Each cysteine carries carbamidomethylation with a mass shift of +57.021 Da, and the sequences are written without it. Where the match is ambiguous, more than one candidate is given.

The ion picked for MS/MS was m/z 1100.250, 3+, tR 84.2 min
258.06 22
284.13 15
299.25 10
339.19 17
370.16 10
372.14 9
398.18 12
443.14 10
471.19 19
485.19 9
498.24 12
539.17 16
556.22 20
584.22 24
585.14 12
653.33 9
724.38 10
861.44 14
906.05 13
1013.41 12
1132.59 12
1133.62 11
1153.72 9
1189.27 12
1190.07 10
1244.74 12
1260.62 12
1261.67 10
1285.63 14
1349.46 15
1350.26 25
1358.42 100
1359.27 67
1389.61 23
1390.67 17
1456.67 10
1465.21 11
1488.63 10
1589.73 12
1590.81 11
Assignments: {"y2+ +HK": 284.13, "y4+ +TL": 498.24, "y6+ +LL": 724.38, "y7+ +H": 861.44, "y10+ +GTL": 1132.59, "y11+ +Q": 1260.62, "y12+ +E": 1389.61, "y13+ +V": 1488.63, "y14+ +T": 1589.73, "y20++": 1153.72, "y21++ +A": 1189.27, "y24++ +PLQ": 1358.42, "y27++ +GGV": 1465.21, "b2+ +WA": 258.06, "b5+ +LGG": 485.19, "b6+ +V": 584.22, "a6+": 556.22, "a7+": 653.33, "b17++ or y24+++": 906.05, "b6+ M+1": 585.14, "y11+ M+1": 1261.67, "y12+ M+1": 1390.67, "y14+ M+1": 1590.81}
Best match: WALGGVPLQANEMNDITVEQGTLHLLTLHK, probability 99%
Calculated monoisotopic mass: 3297.7180 Da
Share of listed intensity explained: 59%
Cleavages seen: 15 of 29
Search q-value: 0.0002
From protein: Obscurin (OBSCN, Q5VST9)
Location: 4283-4312
Residues the ladder does not order: W1-A2, P7-Q9, N11-I16, G21-L23, T27-L28, H29-K30

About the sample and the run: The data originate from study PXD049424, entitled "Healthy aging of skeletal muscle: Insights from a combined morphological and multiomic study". Sample source (organism): Homo sapiens. The sample: material: skeletal muscle biopsy; clinical group: healthy (no neuromuscular disorder); extract: whole tissue protein lysate, tryptic digest. The protease used was trypsin. Acquisition: HCD on Orbitrap Fusion Lumos. Low-resolution MS/MS; allow 0.5 m/z on fragment masses.